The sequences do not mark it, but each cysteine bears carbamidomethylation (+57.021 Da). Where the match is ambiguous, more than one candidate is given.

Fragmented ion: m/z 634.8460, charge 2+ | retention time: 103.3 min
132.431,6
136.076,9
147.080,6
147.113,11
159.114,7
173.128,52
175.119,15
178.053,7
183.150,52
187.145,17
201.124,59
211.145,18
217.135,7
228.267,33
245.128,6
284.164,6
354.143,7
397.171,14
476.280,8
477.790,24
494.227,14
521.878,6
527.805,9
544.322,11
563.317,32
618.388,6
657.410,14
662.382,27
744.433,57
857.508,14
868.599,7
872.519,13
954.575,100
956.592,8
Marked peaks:
175.12 y1
245.13 y2-NH3
397.17 b4
476.28 y4
494.23 b5
563.32 y5
662.38 y6
872.52 y8
Interpretation: (pyro)-QGIDPLVSTLSR, probability 99%
PTMs: cyclisation to pyroglutamate on the N-terminus | Monoisotopic mass: 1267.6772 Da | Explained intensity: 19% | Backbone bonds with an ion: 6 of 11 | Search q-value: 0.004

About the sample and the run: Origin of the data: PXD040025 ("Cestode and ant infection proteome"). The material is from Temnothorax nylanderi. The study asks how the cestode Anomotaenia brevis changes its ant intermediate host Temnothorax nylanderi, which lives longer and changes behaviour and colour when infected. Haemolymph proteomes of infected ants and uninfected ants were compared to find parasite-secreted proteins and shifts in host proteins. Enzymatic digestion was performed using trypsin. Which instrument and fragmentation? Q Exactive HF and HCD.